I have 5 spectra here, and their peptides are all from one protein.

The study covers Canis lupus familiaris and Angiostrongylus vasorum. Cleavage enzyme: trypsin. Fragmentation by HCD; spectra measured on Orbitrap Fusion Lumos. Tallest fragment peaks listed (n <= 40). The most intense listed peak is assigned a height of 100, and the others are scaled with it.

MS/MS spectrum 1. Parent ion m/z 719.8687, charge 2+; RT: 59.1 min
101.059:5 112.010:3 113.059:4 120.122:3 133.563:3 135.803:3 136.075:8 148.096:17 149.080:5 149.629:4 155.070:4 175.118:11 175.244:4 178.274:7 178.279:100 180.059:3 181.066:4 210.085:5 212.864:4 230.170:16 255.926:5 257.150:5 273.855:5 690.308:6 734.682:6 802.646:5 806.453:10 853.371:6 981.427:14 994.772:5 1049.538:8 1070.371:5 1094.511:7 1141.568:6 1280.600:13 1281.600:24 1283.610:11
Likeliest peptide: [TMT6plex]-C[Carbamidomethyl]NEGYQLIGR
Confidence: 99%
Peak assignments: imm(Y) = 136.075, y1 = 175.118, intact tag = 230.170, b4 = 690.308, y7 = 806.453, b5 = 853.371, b6 = 981.427, y9 = 1049.538, b7 = 1094.511

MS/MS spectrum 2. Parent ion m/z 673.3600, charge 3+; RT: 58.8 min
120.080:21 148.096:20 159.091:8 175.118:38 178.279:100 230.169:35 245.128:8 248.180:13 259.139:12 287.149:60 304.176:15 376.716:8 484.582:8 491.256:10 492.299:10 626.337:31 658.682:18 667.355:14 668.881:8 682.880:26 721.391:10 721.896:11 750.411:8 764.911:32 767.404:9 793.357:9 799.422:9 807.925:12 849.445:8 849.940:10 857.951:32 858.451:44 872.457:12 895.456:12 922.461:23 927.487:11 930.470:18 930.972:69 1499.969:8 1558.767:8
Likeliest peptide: FRWSSETK[TMT6plex]LYSQTR
Confidence: 99%
Peak assignments: imm(F) = 120.080, imm(W) = 159.091, y1 = 175.118, intact tag = 230.169, y2-NH3 = 259.139, b2-NH3 = 287.149, b2 = 304.176, y4 = 491.256, b8++ = 626.337, precursor-H2O+++ = 667.355, y9-H2O++ = 668.881, b9++ = 682.880, y10++ = 721.391, y10++ iso1 = 721.896, y11++ = 764.911, y6 = 767.404, b6 = 793.357, b11-NH3++ = 799.422, b11++ = 807.925, y12-NH3++ = 849.445, y12-NH3++ iso1 = 849.940, y12++ = 857.951, y12++ iso1 = 858.451, y13-NH3++ = 927.487

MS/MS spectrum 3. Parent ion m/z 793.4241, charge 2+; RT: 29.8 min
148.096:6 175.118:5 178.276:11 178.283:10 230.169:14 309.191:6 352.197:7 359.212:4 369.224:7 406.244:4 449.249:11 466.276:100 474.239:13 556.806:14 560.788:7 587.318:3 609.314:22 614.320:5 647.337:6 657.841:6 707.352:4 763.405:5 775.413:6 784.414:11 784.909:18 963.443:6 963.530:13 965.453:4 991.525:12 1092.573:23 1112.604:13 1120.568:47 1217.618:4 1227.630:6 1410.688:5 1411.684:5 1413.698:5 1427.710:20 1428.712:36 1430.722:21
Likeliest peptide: [TMT6plex]-EDC[Carbamidomethyl]K[TMT6plex]EPPPR
Confidence: 99%
Peak assignments: y1 = 175.118, intact tag = 230.169, y3-NH3 = 352.197, b1 = 359.212, y3 = 369.224, y4-NH3 = 449.249, y4 = 466.276, b2 = 474.239, y7++ = 556.806, b5++ = 560.788, b6++ = 609.314, y8++ = 614.320, int. C[Carbamidomethyl]K[TMT6plex]E = 647.337, b7++ = 657.841, precursor-H2O++ = 784.414, precursor-NH3++ = 784.909, a4 = 963.530, b4 = 991.525, a5 = 1092.573, y7 = 1112.604, b5 = 1120.568, b6 = 1217.618, y8 = 1227.630

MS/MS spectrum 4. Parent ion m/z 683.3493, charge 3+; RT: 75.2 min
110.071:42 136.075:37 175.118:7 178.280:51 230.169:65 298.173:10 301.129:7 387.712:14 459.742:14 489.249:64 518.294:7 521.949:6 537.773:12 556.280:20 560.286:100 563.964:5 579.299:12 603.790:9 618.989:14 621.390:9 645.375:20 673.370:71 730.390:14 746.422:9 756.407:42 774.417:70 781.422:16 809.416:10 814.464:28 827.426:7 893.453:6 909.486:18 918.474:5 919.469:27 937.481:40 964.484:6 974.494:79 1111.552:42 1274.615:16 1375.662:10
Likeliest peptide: [TMT6plex]-SGDAITYHC[Carbamidomethyl]K[TMT6plex]SGFF
Confidence: 99%
Peak assignments: imm(H) = 110.071, imm(Y) = 136.075, intact tag = 230.169, int. YH = 301.129, b3 = 489.249, int. C[Carbamidomethyl]K[TMT6plex] = 518.294, b8++ = 537.773, y7++ = 556.280, b4 = 560.286, a5 = 645.375, b5 = 673.370, a6 = 746.422, b6-H2O = 756.407, b6 = 774.417, y5 = 814.464, a7 = 909.486, b7-H2O = 919.469, b7 = 937.481, y6 = 974.494, y7 = 1111.552, y8 = 1274.615, y9 = 1375.662

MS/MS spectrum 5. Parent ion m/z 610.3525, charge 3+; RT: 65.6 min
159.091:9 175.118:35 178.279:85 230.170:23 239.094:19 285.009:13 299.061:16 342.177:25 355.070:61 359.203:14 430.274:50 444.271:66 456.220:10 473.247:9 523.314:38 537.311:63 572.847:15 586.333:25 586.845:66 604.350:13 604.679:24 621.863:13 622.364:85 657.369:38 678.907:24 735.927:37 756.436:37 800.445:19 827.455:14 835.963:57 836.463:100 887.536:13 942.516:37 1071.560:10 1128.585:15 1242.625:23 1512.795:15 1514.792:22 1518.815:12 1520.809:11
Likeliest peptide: [TMT6plex]-K[TMT6plex]NGEWVALNPSR
Confidence: 99%
Peak assignments: imm(W) = 159.091, y1 = 175.118, intact tag = 230.170, y3-NH3 = 342.177, y3 = 359.203, b4++ = 444.271, y4-NH3 = 456.220, y4 = 473.247, b5++ = 537.311, y5 = 586.333, b6++ = 586.845, precursor-H2O+++ = 604.350, precursor-NH3+++ = 604.679, b7++ = 622.364, y6 = 657.369, b8++ = 678.907, b9++ = 735.927, y7 = 756.436, b4 = 887.536, y8 = 942.516, y9 = 1071.560, y10 = 1128.585, y11 = 1242.625

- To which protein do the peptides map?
  Complement factor H (CFH, A0A8C0S2A6, Canis lupus).

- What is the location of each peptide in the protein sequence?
  EDCKEPPPR (19-27), KNGEWVALNPSR (67-78), CNEGYQLIGR (114-123), SGDAITYHCKSGFF (286-299), FRWSSETKLYSQTR (1185-1198).

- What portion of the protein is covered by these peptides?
  Coverage = 59/1233 residues = 5%.